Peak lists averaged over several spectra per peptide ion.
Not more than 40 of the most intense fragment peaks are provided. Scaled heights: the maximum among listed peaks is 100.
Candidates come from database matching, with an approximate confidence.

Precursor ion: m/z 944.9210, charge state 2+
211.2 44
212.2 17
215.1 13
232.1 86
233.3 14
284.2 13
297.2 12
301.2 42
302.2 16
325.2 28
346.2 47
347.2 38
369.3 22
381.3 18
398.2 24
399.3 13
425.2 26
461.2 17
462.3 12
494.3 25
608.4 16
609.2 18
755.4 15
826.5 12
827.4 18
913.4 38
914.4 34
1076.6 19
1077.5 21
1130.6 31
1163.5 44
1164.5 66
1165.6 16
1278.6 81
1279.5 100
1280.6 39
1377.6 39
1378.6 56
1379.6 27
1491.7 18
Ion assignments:
y2 232.1
y5 609.2
y7 827.4
y8 914.4
y9 1077.5
y10 1164.5
y11 1279.5
y12 1378.6
y13 1491.7
b3 301.2
b4 398.2
y2-NH3 215.1
b3-NH3 284.2
b5-NH3 494.3
y10 13C 1165.6
y12 13C 1379.6
Candidate sequences:
- GENPLVDSYSAFFDN[+0.9840]GR (85%)
- GEN[+0.9840]PLVDSYSAFFDNGR (10%)
Localization is not certain.
Protein's organism: Escherichia coli

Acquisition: Source species: Escherichia coli. Fragmentation = HCD. Low-resolution MS/MS; allow 0.5 m/z on fragment masses.